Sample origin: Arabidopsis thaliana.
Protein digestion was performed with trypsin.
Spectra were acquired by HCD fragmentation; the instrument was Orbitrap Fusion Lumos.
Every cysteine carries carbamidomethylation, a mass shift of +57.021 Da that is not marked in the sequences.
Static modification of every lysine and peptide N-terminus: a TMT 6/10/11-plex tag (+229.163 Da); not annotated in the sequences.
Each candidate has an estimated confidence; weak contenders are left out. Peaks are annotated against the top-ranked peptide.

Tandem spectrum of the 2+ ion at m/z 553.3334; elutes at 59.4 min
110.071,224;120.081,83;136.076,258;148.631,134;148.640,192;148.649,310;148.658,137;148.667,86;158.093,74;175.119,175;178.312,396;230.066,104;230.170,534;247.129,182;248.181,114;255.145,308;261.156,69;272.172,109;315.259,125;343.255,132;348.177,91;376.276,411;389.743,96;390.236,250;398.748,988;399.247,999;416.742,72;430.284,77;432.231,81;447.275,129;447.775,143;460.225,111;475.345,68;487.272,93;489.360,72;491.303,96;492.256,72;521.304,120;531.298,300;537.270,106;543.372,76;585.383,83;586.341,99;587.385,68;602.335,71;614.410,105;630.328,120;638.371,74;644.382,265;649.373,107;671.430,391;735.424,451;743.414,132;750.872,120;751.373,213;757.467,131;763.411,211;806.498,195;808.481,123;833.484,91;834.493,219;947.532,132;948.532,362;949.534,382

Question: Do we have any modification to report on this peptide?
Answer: Negative.

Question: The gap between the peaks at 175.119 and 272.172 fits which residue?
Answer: Taking the difference yields 97.053, in agreement with proline (P), residue mass 97.053.

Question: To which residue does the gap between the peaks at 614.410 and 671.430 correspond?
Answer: A gap of 57.020 fits glycine (G), residue mass 57.021.

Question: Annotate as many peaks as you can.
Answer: immonium Y at 136.076; y1-NH3 at 158.093; y1 at 175.119; tag ion at 230.170; y2-NH3 at 255.145; y2 at 272.172; a1 at 315.259; b1 at 343.255; b2 at 430.284; y4 at 492.256; b3 at 543.372; b4 at 614.410; b5 at 671.430; y7 at 763.411; a6 at 806.498; b6 at 834.493

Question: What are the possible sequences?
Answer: LSLAGYPR 0.99

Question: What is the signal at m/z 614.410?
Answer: The annotation at m/z 614.410 is b4, which stands for the first 4 residues (LSLA), charge 1+.